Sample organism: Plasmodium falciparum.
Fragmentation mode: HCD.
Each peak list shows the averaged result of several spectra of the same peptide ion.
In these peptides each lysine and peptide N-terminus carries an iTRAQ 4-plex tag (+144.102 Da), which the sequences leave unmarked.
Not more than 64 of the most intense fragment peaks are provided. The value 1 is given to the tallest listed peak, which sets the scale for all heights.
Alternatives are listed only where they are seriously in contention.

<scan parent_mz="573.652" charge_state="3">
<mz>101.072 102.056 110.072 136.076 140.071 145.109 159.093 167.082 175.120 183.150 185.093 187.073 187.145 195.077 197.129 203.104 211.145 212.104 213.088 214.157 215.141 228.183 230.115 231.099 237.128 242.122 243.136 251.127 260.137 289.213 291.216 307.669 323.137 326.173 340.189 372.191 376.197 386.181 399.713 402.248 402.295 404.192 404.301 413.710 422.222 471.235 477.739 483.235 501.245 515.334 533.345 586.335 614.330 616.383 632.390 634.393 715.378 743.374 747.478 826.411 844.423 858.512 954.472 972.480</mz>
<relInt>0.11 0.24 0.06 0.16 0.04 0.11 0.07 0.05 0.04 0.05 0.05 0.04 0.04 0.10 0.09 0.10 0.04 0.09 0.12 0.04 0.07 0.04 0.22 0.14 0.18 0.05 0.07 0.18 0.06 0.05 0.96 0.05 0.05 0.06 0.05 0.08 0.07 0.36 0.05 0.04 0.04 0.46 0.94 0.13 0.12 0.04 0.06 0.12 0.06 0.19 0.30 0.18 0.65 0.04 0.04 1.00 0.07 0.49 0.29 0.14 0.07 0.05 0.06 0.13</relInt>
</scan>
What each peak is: 291.216 is y1 +K; 404.301 is y2 +L; 533.345 is y3 +E; 634.393 is y4 +T; 747.478 is y5 +I; 260.137 is b1 +D; 404.192 is b3 +GS; 501.245 is b4 +P; 614.330 is b5 +L; 743.374 is b6 +E; 844.423 is b7 +T; 972.480 is b8 +Q; 515.334 is y3-H2O; 616.383 is y4-H2O; 858.512 is y6-NH3; 386.181 is b3-H2O; 483.235 is b4-H2O; 826.411 is b7-H2O; 954.472 is b8-H2O; 376.197 is a3; 586.335 is a5; 715.378 is a6; 167.082 is int. SP-H2O; 183.150 is int. PL-CO; 185.093 is int. SP; 187.145 is int. IT-CO; 197.129 is int. IT-H2O; 203.104 is int. ET-CO; 211.145 is int. PL; 212.104 is int. TQ-H2O; 213.088 is int. ET-H2O; 215.141 is int. IT; 230.115 is int. TQ; 231.099 is int. ET; 243.136 is int. LE; 340.189 is int. PLE; 101.072 is imm Q; 102.056 is imm E; 145.109 is cleaved tag
Sequence: DGSPLETQITELK (0.99)
Calculated mass: 1717.9342 Da
Bond coverage: 11 of 12